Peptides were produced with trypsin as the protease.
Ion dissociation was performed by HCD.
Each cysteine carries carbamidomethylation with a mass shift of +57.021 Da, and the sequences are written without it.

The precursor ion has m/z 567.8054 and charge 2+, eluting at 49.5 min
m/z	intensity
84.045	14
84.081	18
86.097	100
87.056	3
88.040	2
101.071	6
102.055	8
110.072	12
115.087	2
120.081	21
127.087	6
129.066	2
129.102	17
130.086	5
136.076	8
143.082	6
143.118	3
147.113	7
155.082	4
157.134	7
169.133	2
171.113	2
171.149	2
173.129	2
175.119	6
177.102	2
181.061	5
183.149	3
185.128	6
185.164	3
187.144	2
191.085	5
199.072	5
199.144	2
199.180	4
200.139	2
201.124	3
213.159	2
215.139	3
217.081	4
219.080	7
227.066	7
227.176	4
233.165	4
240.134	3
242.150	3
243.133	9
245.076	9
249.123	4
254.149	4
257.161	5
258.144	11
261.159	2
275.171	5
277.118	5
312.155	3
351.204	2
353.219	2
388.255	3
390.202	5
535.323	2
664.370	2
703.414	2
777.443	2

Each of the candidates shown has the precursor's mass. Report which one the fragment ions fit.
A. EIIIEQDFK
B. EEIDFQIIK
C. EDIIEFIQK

Answer: C

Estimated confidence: confident
Peaks accounted for: 147.113 -> y1 | 275.171 -> y2 | 388.255 -> y3 | 535.323 -> y4 | 664.370 -> y5 | 777.443 -> y6 | 245.076 -> b2 | 129.102 -> y1-H2O | 130.086 -> y1-NH3 | 257.161 -> y2-H2O | 258.144 -> y2-NH3 | 227.066 -> b2-H2O | 102.055 -> a1 | 217.081 -> a2 | 199.180 -> int II-CO | 215.139 -> int IE-CO | 227.176 -> int II | 233.165 -> int FI-CO | 242.150 -> int IQ | 243.133 -> int IE | 249.123 -> int EF-CO | 261.159 -> int FI | 277.118 -> int EF | 390.202 -> int IEF | 84.045 -> imm. E-H2O | 84.081 -> imm. K-NH3 | 86.097 -> imm. L/I | 88.040 -> imm. D | 101.071 -> imm. Q | 120.081 -> imm. F